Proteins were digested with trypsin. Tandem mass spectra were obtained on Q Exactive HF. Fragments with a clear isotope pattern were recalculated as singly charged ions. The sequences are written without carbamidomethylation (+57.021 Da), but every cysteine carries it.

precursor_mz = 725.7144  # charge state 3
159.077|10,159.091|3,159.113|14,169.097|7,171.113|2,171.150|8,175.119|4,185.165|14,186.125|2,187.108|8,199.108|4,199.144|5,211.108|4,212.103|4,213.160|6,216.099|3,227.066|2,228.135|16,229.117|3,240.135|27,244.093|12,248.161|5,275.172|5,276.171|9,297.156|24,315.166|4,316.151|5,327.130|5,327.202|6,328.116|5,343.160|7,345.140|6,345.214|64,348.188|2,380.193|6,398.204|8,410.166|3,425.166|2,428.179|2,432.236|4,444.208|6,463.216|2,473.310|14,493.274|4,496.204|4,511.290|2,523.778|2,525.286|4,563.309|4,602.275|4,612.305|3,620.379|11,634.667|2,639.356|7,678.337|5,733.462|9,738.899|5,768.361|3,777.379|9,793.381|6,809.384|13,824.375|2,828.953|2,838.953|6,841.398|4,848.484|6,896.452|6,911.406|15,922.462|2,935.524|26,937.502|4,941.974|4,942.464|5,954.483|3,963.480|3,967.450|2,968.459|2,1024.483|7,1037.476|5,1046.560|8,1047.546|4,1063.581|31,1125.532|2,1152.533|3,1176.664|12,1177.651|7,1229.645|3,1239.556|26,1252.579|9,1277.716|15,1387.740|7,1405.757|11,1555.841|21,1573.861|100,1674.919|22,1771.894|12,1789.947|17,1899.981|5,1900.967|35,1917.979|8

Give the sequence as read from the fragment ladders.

The uncharged mass of the precursor at m/z 725.7144 (3+) is 2174.121 Da.

y-ion ladder, read starting at the C-terminus, from H2O plus a proton (19.018):
y2 248.161: +229.143 = perhaps K + T (order unknown)
y3 345.214: +97.053 = P
y4 473.310: +128.096 = K
y5 620.379: +147.069 = F
y6 733.462: +113.083 = L/I
y7 848.484: +115.022 = D
y8 935.524: +87.040 = S
y9 1063.581: +128.057 = Q
y10 1176.664: +113.083 = L/I
y11 1277.716: +101.052 = T
y12 1405.757: +128.041 = Q
y14 1573.861: +168.104 = perhaps A + P (order unknown)
y15 1674.919: +101.058 = T
y16 1789.947: +115.028 = D
Spacing between the final y ion and MH+: 385.18 = unidentified residues

b-ion ladder, read starting at the N-terminus, from a single proton (1.007):
b2 159.077: +158.070 = perhaps A + S, or G + T (order unknown)
b 602.275: +443.198 = unidentified residues

The complement of y 1789.947 lies 227.11 from b 159.077: perhaps L/I + N, or Q + V (order unknown)

Combined: [gap 158.070][gap 227.11]DT[gap 168.104]QTLQSDLFKP[gap 229.143]. These steps give only the mass of each gap. Any L could be I.

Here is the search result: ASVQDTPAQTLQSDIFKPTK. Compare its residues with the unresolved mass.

- AS: calculated 158.069, observed 158.070
- VQ: calculated 227.127, observed 227.11
- PA: calculated 168.090, observed 168.104
- TK: calculated 229.143, observed 229.143
Peptide mass: 2174.122 Da (calculated).

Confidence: 0.99
Labelled peaks:
  1573.86 y14
  345.21 y3
  1900.97 y17-NH3
  1063.58 y9
  240.14 b3-H2O
  935.52 y8
  297.16 internal PAQ
  1674.92 y15
  1555.84 y14-H2O
  1789.95 y16
  228.14 internal VQ
  1277.72 y11
  159.11 internal SV-CO
  473.31 y4
  1771.89 y16-H2O
  1176.66 y10
  244.09 internal QD
  1405.76 y12
  620.38 y5
  159.08 b2
  733.46 y6
  276.17 internal FK
  1046.56 y9-NH3
  398.20 internal TPAQ
  187.11 internal SV
  1917.98 y17
  639.36 y11 2+
  1387.74 y12-H2O
  343.16 internal VQD
  169.10 internal PA
  848.48 y7
  345.14 internal QDT
  444.21 internal VQDT
  327.20 y3-H2O
  327.13 internal QDT-H2O
  1899.98 y17-H2O
  738.90 y13 2+
  248.16 y2
  316.15 internal SDI
  602.28 b6
  199.11 internal TP
  315.17 internal SVQ
  216.10 internal QS
  229.12 internal DI
  523.78 y9-NH3 2+
  511.29 internal PAQTL
  463.22 internal SDIF
  171.11 internal TP-CO
  828.95 y15-H2O 2+